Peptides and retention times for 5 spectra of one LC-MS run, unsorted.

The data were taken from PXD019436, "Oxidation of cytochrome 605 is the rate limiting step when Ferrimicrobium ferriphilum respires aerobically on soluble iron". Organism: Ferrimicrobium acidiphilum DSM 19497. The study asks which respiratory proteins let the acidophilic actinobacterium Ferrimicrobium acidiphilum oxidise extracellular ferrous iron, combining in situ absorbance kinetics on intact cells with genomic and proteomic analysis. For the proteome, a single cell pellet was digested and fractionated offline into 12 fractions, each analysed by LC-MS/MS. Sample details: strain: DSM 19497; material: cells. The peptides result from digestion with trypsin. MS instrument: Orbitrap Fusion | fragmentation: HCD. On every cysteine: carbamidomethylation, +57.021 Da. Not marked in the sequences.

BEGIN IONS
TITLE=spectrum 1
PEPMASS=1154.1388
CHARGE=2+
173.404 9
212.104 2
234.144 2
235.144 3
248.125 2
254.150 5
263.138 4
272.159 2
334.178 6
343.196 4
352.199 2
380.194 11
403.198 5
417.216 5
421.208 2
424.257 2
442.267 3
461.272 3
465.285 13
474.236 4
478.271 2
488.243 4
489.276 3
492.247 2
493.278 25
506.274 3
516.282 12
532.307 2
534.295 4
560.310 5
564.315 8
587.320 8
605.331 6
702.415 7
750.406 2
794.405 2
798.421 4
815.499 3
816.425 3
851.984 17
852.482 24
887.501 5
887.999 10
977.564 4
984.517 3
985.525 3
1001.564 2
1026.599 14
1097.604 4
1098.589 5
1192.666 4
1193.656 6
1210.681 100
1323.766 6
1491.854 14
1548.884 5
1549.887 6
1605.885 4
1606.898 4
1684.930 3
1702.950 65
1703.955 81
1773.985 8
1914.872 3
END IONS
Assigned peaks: 212.104 (int(PN)), 234.144 (y2), 235.144 (a2), 254.150 (int(ASL-H2O)), 263.138 (b2), 272.159 (int(ASL)), 334.178 (b3), 343.196 (int(ASLA)), 380.194 (int(PGGPA)), 403.198 (b4-H2O), 421.208 (b4), 461.272 (y4), 493.278 (int(PGGPAI)), 516.282 (b5-H2O), 532.307 (y5), 534.295 (b5), 587.320 (b6-H2O), 605.331 (b6), 702.415 (y7), 798.421 (b9-H2O), 815.499 (y8), 816.425 (b9), 851.984 (y18^2+), 852.482 (y18^2+ M+1), 887.501 (y19^2+), 887.999 (y19^2+ M+1), 984.517 (b11), 985.525 (b11 M+1), 1026.599 (y10), 1097.604 (b12), 1192.666 (y12-H2O), 1193.656 (y12-NH3), 1210.681 (y12), 1323.766 (y13), 1491.854 (y15), 1548.884 (y16), 1549.887 (y16 M+1), 1605.885 (b17), 1606.898 (b17 M+1), 1684.930 (y18-H2O), 1702.950 (y18), 1703.955 (y18 M+1), 1773.985 (y19)
Proposed peptides:
- YVASLAPGGPAIPSPNLGLANLSK [firm, 99%]
RT (min): 41.8

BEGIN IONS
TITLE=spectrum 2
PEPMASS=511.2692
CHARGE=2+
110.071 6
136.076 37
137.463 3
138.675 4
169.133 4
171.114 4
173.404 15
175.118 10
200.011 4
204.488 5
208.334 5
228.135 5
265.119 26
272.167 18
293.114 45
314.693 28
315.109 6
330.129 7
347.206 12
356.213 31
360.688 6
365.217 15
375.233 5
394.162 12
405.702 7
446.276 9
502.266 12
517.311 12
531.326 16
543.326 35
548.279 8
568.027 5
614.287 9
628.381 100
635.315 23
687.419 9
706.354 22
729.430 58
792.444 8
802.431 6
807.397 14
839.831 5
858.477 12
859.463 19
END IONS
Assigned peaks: 136.076 (imm. Y), 175.118 (y1), 265.119 (a2), 293.114 (b2), 314.693 (y6^2+), 356.213 (y7-H2O^2+), 365.217 (y7^2+), 375.233 (y3), 394.162 (b3), 502.266 (parent-H2O^2+), 531.326 (y5), 628.381 (y6), 729.430 (y7), 858.477 (y8)
Proposed peptides:
- YETPGVLSR [firm, 99%]
RT (min): 24.7

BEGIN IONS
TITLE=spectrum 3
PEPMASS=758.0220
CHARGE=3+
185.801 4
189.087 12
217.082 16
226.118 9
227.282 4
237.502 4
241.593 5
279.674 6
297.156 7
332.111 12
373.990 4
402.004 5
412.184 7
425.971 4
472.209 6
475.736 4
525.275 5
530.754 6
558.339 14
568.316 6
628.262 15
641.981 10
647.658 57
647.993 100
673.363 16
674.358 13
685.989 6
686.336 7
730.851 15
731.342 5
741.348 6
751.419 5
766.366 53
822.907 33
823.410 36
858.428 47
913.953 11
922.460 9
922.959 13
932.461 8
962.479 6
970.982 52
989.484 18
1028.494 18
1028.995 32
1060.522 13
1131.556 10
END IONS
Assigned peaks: 189.087 (a2), 217.082 (b2), 226.118 (int(PQ)), 279.674 (y5^2+), 297.156 (int(PQA)), 332.111 (b3), 412.184 (int(DPQA)), 558.339 (y5), 628.262 (b6), 647.658 (y19^3+), 647.993 (y19^3+ M+1), 673.363 (y6), 730.851 (y14^2+), 741.348 (b7), 766.366 (y15^2+), 822.907 (y16^2+), 823.410 (y16^2+ M+1), 858.428 (y17^2+), 913.953 (y18-NH3^2+), 922.460 (y18^2+), 922.959 (y18^2+ M+1), 932.461 (y8), 962.479 (y19-NH3^2+), 970.982 (y19^2+), 989.484 (y9), 1028.494 (y20^2+), 1028.995 (y20^2+ M+1), 1060.522 (y10), 1131.556 (y11)
Proposed peptides:
- SEDPQAIADDVAAGCVN(deam)GTKPR [firm, 99%]
RT (min): 30.3

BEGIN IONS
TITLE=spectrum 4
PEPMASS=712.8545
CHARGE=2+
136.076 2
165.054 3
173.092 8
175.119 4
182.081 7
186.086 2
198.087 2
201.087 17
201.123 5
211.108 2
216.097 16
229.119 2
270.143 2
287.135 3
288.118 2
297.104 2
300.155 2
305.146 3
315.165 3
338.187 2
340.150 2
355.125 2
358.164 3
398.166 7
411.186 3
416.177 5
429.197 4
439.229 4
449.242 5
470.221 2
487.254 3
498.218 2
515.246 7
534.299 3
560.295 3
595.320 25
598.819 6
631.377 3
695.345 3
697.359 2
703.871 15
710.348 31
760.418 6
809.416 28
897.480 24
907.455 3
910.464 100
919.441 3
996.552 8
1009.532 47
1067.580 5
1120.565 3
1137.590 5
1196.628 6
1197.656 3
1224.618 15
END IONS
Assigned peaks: 136.076 (imm. Y), 173.092 (a2), 175.119 (y1), 198.087 (int(SQ-H2O)), 201.087 (b2), 201.123 (int(VT)), 216.097 (int(SQ)), 288.118 (b3), 315.165 (int(SQV)), 398.166 (b4-H2O), 416.177 (b4), 439.229 (y3), 487.254 (a5), 498.218 (b5-NH3), 515.246 (b5), 560.295 (y10-H2O^2+), 595.320 (y5), 710.348 (y6), 809.416 (y7), 910.464 (y8), 1009.532 (y9), 1120.565 (y10-NH3), 1137.590 (y10), 1224.618 (y11)
Proposed peptides:
- AESQVTVDGVTYR [firm, 99%]
RT (min): 27.6

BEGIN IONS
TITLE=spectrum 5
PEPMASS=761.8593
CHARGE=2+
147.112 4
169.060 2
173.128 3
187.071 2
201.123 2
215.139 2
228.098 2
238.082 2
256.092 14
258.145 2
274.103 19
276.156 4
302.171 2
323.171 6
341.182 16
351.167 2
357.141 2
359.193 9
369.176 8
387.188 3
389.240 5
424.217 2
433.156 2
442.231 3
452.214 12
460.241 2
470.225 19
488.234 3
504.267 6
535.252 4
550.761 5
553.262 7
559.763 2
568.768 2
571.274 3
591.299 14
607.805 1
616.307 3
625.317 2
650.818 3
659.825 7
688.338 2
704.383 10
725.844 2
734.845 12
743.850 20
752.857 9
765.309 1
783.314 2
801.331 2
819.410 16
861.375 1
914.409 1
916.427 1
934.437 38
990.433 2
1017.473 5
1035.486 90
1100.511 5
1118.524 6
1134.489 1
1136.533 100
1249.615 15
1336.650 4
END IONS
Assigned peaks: 147.112 (y1), 169.060 (b2-H2O), 173.128 (int(SL-CO)), 187.071 (b2), 201.123 (int(SL)), 215.139 (int(LT)), 256.092 (b3-H2O), 258.145 (y2-H2O), 274.103 (b3), 276.156 (y2), 302.171 (int(SLT)), 359.193 (a4), 369.176 (b4-H2O), 387.188 (b4), 389.240 (y3), 433.156 (int(TTDD)), 460.241 (a5), 470.225 (b5-H2O), 488.234 (b5), 504.267 (y4), 559.763 (y10-H2O^2+), 568.768 (y10^2+), 571.274 (b6-H2O), 591.299 (y5), 616.307 (y11-H2O^2+), 625.317 (y11^2+), 659.825 (y12-H2O^2+), 688.338 (y13-H2O^2+), 704.383 (y6), 752.857 (parent-H2O^2+), 801.331 (b8-H2O), 819.410 (y7), 914.409 (b9-H2O), 916.427 (y8-H2O), 934.437 (y8), 1017.473 (y9-H2O), 1035.486 (y9), 1118.524 (y10-H2O), 1134.489 (b11), 1136.533 (y10), 1249.615 (y11), 1336.650 (y12)
Proposed peptides:
- Q(deam)GSLTTDDLSDLEK [firm, 99%]
RT (min): 33.4